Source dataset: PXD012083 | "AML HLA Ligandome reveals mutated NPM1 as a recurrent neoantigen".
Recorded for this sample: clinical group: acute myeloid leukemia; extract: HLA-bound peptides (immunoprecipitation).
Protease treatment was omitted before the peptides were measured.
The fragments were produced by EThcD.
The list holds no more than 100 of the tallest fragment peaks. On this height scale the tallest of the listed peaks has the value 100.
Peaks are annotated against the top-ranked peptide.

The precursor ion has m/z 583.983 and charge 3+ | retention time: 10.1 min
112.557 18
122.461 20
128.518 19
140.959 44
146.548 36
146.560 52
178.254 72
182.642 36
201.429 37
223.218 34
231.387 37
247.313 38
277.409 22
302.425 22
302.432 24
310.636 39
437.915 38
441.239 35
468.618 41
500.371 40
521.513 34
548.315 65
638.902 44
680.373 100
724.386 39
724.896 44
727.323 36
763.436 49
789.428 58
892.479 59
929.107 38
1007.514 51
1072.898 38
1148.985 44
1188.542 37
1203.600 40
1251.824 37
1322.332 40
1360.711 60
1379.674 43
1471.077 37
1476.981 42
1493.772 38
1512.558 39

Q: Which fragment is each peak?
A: 500.371 z4, 548.315 c5, 680.373 z11 2+, 763.436 c7, 892.479 c8, 1007.514 c9, 1379.674 c12

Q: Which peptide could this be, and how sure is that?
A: SSISRKSEDDEKLKK, high, 95%

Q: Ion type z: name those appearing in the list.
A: z4 and z11.

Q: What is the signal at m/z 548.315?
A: At m/z 548.315: c5, corresponding to the first 5 residues (SSISR), charge 1+.

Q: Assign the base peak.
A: The signal at m/z 680.373 is annotated z11 2+: the last 11 residues (RKSEDDEKLKK), charge 2+.

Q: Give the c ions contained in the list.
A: c5, c7, c8, c9 and c12.